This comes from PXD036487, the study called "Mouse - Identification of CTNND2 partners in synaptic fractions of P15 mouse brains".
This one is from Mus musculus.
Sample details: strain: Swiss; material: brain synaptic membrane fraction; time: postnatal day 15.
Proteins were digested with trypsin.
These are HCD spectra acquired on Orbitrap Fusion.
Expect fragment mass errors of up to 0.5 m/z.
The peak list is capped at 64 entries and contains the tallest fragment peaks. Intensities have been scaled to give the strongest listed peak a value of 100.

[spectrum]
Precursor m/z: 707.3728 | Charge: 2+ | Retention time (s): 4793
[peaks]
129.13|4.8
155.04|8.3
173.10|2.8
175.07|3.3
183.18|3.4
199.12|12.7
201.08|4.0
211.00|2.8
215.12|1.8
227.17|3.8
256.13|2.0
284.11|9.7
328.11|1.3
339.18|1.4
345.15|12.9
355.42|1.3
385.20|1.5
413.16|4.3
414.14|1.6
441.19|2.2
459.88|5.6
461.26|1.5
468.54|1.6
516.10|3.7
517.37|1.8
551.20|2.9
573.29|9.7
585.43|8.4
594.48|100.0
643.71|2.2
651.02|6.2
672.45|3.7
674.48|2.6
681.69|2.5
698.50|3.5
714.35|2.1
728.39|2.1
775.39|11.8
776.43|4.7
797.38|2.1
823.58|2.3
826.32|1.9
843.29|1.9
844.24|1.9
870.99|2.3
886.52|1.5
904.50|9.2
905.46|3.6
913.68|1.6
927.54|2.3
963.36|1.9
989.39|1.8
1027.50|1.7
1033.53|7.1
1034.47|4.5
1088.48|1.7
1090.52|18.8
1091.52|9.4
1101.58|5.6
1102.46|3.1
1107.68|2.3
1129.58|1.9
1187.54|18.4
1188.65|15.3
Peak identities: 175.07: y1, 199.12: a2, 227.17: b2, 345.15: y3, 573.29: y5, 585.43: y11-H2O 2+, 594.48: y11 2+, 651.02: y12 2+, 672.45: y6, 698.50: precursor-H2O 2+, 714.35: a7, 775.39: y7, 776.43: y7 isotope, 904.50: y8, 905.46: y8 isotope, 1033.53: y9, 1034.47: y9 isotope, 1090.52: y10, 1091.52: y10 isotope, 1187.54: y11, 1188.65: y11 isotope
Proposed sequence: LLPGEECVLDGLR
Assignment confidence: 99%
Calculated monoisotopic mass: 1412.7334 Da
Error: -1.6 ppm
Matched intensity: 70%
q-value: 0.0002
From protein: Myotubularin-related protein 5 (Sbf1, Q6ZPE2)
Location: 889-901
Observed mass: 1412.731 Da
Order not fixed by the main ion series: L9-D10, G11-L12